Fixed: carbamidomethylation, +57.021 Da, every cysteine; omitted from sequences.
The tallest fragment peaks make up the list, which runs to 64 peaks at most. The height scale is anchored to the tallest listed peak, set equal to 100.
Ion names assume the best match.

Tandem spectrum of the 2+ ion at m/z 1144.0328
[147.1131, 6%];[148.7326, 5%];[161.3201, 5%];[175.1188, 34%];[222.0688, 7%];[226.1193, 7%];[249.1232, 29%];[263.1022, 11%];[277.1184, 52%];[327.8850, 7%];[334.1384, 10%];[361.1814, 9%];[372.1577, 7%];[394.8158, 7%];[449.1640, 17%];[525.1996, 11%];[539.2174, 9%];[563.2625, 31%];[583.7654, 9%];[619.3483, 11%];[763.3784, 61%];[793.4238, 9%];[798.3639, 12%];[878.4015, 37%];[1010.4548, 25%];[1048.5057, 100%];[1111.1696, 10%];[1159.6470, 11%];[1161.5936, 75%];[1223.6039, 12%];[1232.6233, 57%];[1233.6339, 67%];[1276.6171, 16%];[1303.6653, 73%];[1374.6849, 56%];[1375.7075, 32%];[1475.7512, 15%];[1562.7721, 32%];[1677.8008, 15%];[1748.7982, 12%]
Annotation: 175.12 y1+; 249.12 a2+; 263.10 FD internal; 277.12 b2+; 334.14 FDA internal; 361.18 y3+; 449.16 FDAD internal; 539.22 b4+; 563.26 y5+; 763.38 y7+; 878.40 y8+; 1048.51 y10+; 1161.59 y11+; 1232.62 y12+; 1233.63 y12+ isotope; 1303.67 y13+; 1374.68 y14+; 1475.75 y15+; 1562.77 y16+; 1677.80 y17+
What it could be: {"FEFDADSTAAALGIDSIAMADR": "secure, 99%"}
PTMs: none
Calculated mass: 2286.0474 Da
Intensity explained: 78%
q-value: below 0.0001
Taxon: Bdellovibrio bacteriovorus
Stretches of unproven order: F1-E2, F3-D4, G13-I14, S16-I17, A18-M19, A20-D21

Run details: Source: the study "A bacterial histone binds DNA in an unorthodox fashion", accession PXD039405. Protease for the digest: trypsin. The technique used to fragment the peptides was HCD.